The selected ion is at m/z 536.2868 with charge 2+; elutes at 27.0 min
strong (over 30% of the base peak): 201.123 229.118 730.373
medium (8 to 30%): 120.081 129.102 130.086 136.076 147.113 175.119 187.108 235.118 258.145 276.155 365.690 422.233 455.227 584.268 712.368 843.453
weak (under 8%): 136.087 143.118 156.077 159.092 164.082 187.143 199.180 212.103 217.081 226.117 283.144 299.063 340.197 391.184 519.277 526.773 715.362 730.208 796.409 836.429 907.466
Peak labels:
m/z 147.113: y1
m/z 276.155: y2
m/z 391.184: y3
m/z 519.277: y4
m/z 730.373: y6
m/z 365.690: y6^2
m/z 843.453: y7
m/z 422.233: y7^2
m/z 229.118: b2
m/z 129.102: y1-18
m/z 130.086: y1-17
m/z 258.145: y2-18
m/z 712.368: y6-18
m/z 201.123: a2
m/z 212.103: PN internal
m/z 340.197: PNK internal
m/z 455.227: PNKD internal
m/z 584.268: PNKDE internal
Candidate: DIIPNKDEK 99%
Modifications: none
Formula: C46H78N12O17
Calculated monoisotopic mass: 1070.5608 Da
Error: -1.6 ppm
Explained intensity: 70%
Bonds covered: 6 of 8
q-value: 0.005
Residues the ladder does not order: D1-I2, P4-N5

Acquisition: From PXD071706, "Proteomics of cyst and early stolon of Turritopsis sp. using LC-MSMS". Sample details: organism: Turritopsis sp; material: cyst; treatment: mechanical injury. Protein cleavage by trypsin. How were the spectra acquired? On LTQ Orbitrap, using HCD.